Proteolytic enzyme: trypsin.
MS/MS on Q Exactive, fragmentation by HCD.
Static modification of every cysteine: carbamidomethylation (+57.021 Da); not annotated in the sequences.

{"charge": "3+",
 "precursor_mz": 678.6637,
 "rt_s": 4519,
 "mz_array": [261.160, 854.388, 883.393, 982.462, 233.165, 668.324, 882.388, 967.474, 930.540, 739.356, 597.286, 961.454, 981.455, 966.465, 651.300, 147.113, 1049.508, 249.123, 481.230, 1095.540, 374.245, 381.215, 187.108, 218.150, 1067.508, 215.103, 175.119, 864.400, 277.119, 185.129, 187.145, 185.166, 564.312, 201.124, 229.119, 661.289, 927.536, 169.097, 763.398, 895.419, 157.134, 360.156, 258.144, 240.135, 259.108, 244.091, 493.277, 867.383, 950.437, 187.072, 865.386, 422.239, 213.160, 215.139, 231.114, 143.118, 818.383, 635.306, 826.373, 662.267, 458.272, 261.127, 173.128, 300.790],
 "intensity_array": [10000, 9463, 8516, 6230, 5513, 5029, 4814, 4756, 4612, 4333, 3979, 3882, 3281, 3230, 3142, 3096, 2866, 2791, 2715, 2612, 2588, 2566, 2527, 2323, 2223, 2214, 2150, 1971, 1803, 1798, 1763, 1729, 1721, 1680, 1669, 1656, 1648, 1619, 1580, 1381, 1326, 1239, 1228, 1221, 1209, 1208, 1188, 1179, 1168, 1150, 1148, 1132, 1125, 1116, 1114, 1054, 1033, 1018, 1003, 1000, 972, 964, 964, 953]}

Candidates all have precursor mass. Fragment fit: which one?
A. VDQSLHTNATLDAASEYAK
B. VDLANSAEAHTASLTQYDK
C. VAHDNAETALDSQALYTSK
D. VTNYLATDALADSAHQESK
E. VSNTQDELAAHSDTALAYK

Best fit: A
b and y ions matched in the spectrum: 12 for A, 3 for B, 1 for C, 3 for D and 3 for E.

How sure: 99%
Fragment ions: 147.113 y1; 187.108 a2; 201.124 y2-NH3; 215.103 b2; 218.150 y2; 381.215 y3; 597.286 y5; 651.300 y6-NH3; 668.324 y6; 739.356 y7; 818.383 b16-H2O^2; 854.388 y8; 895.419 b8; 950.437 y9-NH3; 966.465 b9; 967.474 y9; 1049.508 b10-H2O; 1067.508 b10